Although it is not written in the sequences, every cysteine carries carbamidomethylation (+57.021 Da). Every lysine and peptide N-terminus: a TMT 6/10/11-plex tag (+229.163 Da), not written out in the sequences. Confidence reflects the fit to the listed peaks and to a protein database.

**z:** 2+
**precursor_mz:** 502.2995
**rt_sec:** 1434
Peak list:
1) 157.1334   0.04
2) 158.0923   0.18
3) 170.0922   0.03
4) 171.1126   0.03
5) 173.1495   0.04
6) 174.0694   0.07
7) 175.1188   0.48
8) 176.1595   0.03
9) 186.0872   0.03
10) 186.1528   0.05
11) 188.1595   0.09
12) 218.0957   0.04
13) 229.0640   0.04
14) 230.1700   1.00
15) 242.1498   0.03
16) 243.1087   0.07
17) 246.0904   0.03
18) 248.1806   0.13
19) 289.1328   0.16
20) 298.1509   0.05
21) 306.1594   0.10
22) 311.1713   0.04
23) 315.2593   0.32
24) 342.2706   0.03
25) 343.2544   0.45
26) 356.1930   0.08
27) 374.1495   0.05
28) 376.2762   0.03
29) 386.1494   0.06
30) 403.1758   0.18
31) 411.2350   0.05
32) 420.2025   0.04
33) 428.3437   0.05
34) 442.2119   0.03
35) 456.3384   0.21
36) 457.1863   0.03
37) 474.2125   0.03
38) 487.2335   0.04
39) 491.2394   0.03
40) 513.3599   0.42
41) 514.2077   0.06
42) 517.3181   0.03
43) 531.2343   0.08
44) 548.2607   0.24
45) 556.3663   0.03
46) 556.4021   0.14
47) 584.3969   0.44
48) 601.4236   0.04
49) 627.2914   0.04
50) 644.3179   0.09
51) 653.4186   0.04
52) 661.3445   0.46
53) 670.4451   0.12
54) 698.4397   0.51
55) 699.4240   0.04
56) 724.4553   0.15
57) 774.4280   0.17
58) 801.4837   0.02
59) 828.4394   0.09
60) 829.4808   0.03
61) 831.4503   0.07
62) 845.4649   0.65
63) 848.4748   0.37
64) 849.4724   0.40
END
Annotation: 158.0923 is y1-NH3, 171.1126 is int IG, 175.1188 is y1, 186.0872 is int AN, 218.0957 is int NM-CO, 230.1700 is intact tag, 242.1498 is int IGA, 243.1087 is int GAN, 246.0904 is int NM, 289.1328 is y2-NH3, 306.1594 is y2, 315.2593 is a1, 343.2544 is b1, 356.1930 is int IGAN, 374.1495 is int GANM, 403.1758 is y3-NH3, 420.2025 is y3, 428.3437 is a2, 456.3384 is b2, 474.2125 is y4-NH3, 491.2394 is y4, 513.3599 is b3, 531.2343 is y5-NH3, 548.2607 is y5, 556.4021 is a4, 584.3969 is b4, 644.3179 is y6-NH3, 661.3445 is y6, 670.4451 is a5, 698.4397 is b5, 801.4837 is a6, 829.4808 is b6
Candidates:
- IIGANMR (99%)
Molecular formula: C40[13C]4H79N12[15N]O11S; Theoretical neutral mass: 1002.5847 Da; Error: -0.3 ppm; Intensity explained: 67%; Backbone bonds with an ion: 6 of 6; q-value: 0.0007; Neutral mass: 1002.584 Da

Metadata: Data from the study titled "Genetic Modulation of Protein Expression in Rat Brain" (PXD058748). The sample comes from Rattus norvegicus. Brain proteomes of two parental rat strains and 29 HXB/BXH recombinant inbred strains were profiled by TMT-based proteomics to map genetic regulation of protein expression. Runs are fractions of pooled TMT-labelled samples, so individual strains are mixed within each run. Sample conditions: material: whole brain. The protease used was trypsin. Fragment spectra were generated by HCD and measured on Orbitrap Fusion.